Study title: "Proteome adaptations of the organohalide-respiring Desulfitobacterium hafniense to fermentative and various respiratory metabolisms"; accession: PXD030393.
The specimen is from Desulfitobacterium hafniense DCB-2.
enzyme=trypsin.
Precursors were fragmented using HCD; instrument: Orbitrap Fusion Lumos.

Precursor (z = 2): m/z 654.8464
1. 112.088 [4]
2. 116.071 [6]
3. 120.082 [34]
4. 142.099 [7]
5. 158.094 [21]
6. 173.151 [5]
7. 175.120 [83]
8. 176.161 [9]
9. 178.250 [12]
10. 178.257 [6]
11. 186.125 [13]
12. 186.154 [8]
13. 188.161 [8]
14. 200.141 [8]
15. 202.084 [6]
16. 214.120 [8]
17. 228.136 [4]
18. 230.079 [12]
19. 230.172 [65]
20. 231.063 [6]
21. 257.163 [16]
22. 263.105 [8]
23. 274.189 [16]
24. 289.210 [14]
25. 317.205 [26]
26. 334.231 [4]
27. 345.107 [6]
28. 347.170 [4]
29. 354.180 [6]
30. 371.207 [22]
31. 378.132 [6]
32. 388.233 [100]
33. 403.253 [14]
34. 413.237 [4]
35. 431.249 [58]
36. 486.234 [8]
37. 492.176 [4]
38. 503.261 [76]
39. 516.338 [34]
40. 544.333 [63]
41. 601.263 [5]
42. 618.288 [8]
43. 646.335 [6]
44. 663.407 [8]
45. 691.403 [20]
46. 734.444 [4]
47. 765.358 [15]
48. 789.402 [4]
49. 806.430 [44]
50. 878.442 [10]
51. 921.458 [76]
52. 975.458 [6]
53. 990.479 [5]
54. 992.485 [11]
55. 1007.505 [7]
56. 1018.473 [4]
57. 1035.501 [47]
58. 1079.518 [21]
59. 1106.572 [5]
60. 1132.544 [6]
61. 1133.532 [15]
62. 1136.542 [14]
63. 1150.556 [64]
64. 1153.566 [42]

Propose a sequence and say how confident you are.
1. [TMT6plex]-SNLFDDNVR | 0.99

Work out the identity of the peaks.
388.233: y3 | 175.120: y1 | 503.261: y4 | 921.458: b6 | 230.172: tag ion | 544.333: b3 | 431.249: b2 | 1035.501: b7 | 806.430: b5 | 516.338: a3 | 120.082: immonium F | 317.205: b1 | 371.207: y3-NH3 | 158.094: y1-NH3 | 691.403: b4 | 257.163: y2-NH3 | 274.189: y2 | 765.358: y6 | 403.253: a2 | 289.210: a1 | 186.125: internal-NV-CO | 230.079: internal-DN | 992.485: y8 | 878.442: y7 | 486.234: y4-NH3 | 663.407: a4 | 214.120: internal-NV | 263.105: internal-FD | 618.288: y5 | 200.141: internal-NL-CO | 1007.505: a7 | 378.132: internal-FDD | 345.107: internal-DDN | 975.458: y8-NH3 | 231.063: internal-DD | 646.335: parent-NH3^2+ | 202.084: internal-DN-CO | 601.263: y5-NH3 | 1018.473: b7-NH3 | 228.136: internal-NL | 789.402: b5-NH3 | 413.237: b2-H2O | 112.088: immonium R-NH3 | 492.176: internal-FDDN

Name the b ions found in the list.
b1, b2, b3, b4, b5, b6 and b7.

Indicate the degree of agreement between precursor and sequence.
The calculated m/z comes out at 654.8409, for an error of +8.4 ppm.

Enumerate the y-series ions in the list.
y1, y2, y3, y4, y5, y6, y7 and y8.

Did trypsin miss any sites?
No site was missed.